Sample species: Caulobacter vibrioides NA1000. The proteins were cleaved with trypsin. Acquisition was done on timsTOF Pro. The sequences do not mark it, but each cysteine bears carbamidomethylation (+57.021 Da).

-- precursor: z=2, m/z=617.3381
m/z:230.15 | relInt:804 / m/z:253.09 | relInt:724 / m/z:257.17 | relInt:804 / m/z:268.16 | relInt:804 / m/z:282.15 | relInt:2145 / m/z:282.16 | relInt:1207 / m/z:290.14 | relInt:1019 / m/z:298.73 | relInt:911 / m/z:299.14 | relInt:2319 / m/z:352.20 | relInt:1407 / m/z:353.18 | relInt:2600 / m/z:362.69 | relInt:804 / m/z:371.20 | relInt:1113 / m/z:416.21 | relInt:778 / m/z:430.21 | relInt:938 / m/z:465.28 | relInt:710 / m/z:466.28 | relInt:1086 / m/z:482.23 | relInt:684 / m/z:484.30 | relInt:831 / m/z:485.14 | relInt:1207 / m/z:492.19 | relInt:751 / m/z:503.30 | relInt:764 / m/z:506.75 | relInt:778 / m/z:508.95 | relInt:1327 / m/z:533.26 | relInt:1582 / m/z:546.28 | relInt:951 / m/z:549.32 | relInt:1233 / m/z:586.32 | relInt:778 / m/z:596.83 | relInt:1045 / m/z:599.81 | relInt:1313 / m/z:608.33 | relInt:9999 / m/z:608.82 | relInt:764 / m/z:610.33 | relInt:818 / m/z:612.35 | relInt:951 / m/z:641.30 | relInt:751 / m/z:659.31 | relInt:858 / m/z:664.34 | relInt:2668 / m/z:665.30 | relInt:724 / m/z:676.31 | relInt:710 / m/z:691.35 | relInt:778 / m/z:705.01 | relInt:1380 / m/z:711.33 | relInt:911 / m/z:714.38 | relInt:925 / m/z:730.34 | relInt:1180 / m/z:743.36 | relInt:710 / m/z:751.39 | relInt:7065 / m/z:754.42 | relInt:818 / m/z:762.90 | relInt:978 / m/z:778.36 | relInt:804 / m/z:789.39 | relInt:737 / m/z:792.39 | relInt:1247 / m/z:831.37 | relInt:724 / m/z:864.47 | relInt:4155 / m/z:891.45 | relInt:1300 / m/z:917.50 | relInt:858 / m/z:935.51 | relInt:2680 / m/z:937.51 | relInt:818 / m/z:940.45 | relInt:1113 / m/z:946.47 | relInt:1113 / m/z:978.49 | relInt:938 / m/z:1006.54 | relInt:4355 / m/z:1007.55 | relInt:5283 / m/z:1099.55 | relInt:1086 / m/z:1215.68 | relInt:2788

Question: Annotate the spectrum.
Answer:
* 549.32 = y5
* 664.34 = y6 +D
* 751.39 = y7 +S
* 864.47 = y8 +I
* 935.51 = y9 +A
* 1006.54 = y10 +A
* 917.50 = y9-H2O
* 282.15 = b3-NH3
* 352.20 = b4-H2O
* 353.18 = b4-NH3
* 465.28 = b5-H2O
* 608.33 = precursor-H2O++
* 608.82 = precursor-NH3++
* 1007.55 = y10 M+1

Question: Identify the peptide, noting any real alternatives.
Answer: QVAAISDTSTLK 99%

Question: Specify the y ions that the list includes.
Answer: y5, y6, y7, y8, y9 and y10.

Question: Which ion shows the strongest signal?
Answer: The peak at m/z 608.33 belongs to precursor-H2O++, i.e. the whole peptide after loss of water.

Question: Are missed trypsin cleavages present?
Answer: It has none.

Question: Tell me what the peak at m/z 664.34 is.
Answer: m/z 664.34 = y6; the last 6 residues (DTSTLK), charge 1+.